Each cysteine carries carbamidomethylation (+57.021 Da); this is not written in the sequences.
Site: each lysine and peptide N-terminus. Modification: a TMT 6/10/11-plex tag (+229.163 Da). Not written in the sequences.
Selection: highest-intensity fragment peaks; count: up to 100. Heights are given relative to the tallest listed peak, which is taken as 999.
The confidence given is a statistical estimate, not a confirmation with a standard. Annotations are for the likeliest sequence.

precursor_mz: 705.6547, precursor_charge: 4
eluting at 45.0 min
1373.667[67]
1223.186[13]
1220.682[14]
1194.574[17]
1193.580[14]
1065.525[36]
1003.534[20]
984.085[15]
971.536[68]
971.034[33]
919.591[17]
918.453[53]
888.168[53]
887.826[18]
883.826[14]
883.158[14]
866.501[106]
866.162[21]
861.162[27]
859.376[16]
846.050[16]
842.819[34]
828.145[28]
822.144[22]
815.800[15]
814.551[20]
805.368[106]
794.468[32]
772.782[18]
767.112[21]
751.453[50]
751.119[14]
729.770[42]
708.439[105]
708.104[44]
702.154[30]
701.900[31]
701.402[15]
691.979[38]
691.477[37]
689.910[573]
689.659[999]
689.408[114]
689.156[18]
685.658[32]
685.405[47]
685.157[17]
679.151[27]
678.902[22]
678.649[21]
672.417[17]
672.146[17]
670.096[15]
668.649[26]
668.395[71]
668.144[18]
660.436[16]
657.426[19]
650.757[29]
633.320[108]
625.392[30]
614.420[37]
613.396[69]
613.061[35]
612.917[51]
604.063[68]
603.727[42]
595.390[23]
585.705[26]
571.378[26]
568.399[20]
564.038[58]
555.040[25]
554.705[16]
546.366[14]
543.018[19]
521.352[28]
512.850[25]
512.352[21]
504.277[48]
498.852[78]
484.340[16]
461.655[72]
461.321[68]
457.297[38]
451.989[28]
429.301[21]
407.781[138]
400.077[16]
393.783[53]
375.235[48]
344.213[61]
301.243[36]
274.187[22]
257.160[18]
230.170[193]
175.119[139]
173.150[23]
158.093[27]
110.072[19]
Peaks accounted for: 175.119: y1 | 274.187: y2 | 375.235: y3 | 504.277: y4 | 633.320: y5 | 805.368: y7 | 918.453: y8 | 1065.525: y9 | 1194.574: y10 | 1003.534: y15^2 | 344.213: b1 | 457.297: b2 | 814.551: b3 | 407.781: b3^2 | 512.850: b5^2 | 691.477: b6^2 | 461.321: b6^3 | 672.417: b11^3 | 729.770: b13^3 | 772.782: b14^3 | 1223.186: b15^2 | 815.800: b15^3 | 158.093: y1-17 | 257.160: y2-17 | 429.301: a2 | 689.659: precursor-64^4 | 701.402: precursor-17^4 | 568.399: internal LKP | 230.170: intact tag | 461.655: b6^3 M+1 | 689.910: precursor-64^4 M+1 | 691.979: b6^2 M+1
Sequence: NLKPIKPM[+15.9949]Q[+0.9840]FLGDEETVR, probability 85%; or NLKPIKP[+15.9949]MQ[+0.9840]FLGDEETVR, probability 5%
Modifications: oxidation on M8 and deamidation on Q9
Formula: C118[13C]12H214N27[15N]3O36S
Error: +0.9 ppm
Matched intensity: 57%
Bond coverage: 14 of 17
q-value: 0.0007
From protein: Phosphoglycerate mutase 1 (Pgam1, P25113)
Location: 223-240
Taxon: Rattus norvegicus
Observed mass: 2818.590 Da
Order not fixed by the main ion series: P4-I5, P7-M8, G12-D13

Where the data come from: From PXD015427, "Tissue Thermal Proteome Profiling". The sample is from Rattus norvegicus. Heated tissue or blood lysates processed with modified SP3, trypsin digestion, TMT10 labelling; shotgun LC-MS/MS on Q Exactive and Orbitrap Fusion Lumos. For digestion, trypsin was used. Fragmentation was carried out by HCD.